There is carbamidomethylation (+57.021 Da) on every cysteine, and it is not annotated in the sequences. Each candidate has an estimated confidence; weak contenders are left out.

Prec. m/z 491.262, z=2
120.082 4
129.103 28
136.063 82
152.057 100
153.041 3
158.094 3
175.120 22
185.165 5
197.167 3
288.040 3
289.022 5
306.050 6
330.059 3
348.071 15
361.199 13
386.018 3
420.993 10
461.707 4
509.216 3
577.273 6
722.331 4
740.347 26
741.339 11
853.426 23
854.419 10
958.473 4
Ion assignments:
175.12  y1 +R
361.20  y2 +W
577.27  y4 +SE
740.35  y5 +Y
853.43  y6 +L
158.09  y1-NH3
722.33  y5-H2O
Peptide: KLYSEWR
Conf.: firm
Formula: C46H68N12O12; Bond coverage: 5 of 6; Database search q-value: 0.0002; Protein match: tRNA modification GTPase MnmE (mnmE, Q57AJ6)

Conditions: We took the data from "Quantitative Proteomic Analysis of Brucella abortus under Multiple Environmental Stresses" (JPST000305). organism=Brucella abortus. Conditions of this sample: strain: 104-M; material: cells. The digesting enzyme was trypsin. MS used: Q Exactive.